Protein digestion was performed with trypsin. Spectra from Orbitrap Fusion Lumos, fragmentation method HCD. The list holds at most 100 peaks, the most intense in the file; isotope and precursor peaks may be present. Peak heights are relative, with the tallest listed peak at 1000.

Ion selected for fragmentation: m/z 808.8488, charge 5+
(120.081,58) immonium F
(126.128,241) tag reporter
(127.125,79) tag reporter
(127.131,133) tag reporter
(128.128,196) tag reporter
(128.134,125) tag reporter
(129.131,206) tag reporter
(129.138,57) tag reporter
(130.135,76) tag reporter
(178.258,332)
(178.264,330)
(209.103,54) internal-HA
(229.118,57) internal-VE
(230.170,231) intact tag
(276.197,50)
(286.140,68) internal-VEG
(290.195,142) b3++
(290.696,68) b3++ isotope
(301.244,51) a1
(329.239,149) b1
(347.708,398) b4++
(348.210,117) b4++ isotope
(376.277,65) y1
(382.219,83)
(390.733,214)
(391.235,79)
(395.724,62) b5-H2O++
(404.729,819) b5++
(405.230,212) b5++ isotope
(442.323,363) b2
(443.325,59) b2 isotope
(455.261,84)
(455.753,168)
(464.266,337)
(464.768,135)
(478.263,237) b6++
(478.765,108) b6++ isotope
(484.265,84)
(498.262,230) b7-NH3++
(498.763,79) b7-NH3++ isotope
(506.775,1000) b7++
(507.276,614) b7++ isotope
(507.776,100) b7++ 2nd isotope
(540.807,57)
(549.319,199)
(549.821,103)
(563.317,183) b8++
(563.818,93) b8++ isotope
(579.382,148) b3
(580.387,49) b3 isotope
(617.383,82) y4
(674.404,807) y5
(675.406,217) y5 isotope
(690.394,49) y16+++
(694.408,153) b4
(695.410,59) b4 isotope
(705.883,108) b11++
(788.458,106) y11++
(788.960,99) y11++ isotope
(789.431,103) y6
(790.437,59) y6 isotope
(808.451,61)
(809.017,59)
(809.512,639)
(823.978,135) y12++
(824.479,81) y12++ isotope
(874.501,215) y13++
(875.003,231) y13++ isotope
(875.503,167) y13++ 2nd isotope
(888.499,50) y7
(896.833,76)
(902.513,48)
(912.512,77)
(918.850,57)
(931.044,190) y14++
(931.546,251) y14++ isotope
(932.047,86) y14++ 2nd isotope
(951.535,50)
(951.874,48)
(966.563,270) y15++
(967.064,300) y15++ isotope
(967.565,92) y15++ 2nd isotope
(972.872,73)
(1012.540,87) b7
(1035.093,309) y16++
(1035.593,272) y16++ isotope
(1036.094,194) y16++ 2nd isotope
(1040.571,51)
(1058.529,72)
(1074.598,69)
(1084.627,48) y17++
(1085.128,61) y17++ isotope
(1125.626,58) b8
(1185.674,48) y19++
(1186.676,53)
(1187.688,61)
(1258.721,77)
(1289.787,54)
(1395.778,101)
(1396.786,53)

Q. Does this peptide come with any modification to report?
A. Yes, it carries a TMT 6/10/11-plex tag on the N-terminus, oxidation on M13, a TMT 6/10/11-plex tag on K24 and a TMT 6/10/11-plex tag on K32.

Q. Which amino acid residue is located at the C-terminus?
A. Lysine (K)

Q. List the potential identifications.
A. {"(tmt)-VIHDNFGIVEGLM(ox)TTVHAITATQK(tmt)TVDGPSGK(tmt)": "very strong, 99%"}